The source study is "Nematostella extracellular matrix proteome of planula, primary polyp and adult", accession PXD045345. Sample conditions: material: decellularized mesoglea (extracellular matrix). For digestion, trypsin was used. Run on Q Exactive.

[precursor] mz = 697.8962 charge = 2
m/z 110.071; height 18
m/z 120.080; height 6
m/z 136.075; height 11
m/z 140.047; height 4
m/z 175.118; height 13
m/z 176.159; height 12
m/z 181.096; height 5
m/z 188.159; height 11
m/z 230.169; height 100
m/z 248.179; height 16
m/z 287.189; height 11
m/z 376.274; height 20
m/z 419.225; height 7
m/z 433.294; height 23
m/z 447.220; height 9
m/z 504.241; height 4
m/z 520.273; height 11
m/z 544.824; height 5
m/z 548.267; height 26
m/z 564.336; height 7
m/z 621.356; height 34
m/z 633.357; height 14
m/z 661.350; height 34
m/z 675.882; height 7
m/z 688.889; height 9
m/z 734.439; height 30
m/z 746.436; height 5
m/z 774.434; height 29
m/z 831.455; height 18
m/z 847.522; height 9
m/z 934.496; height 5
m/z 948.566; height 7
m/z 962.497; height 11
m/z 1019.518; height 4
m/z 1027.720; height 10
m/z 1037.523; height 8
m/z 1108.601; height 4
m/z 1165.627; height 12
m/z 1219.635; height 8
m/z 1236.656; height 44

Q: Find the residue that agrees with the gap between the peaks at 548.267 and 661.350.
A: The two peaks differ by 113.083; this matches leucine or isoleucine (L/I), residue mass 113.084.

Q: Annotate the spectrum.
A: {"376.274": "y1", "433.294": "y2", "564.336": "y3", "621.356": "y4", "734.439": "y5", "847.522": "y6", "948.566": "y7", "1108.601": "y8", "287.189": "b1", "447.220": "b2", "548.267": "b3", "661.350": "b4", "774.434": "b5", "831.455": "b6", "962.497": "b7", "1019.518": "b8", "419.225": "a2", "520.273": "a3", "633.357": "a4", "746.436": "a5", "934.496": "a7", "688.889": "prec-H2O^2+", "230.169": "whole tag"}

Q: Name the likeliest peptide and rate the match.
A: {"(+229.16)-GC(+57.02)TILGMGK(+229.16)": 0.99}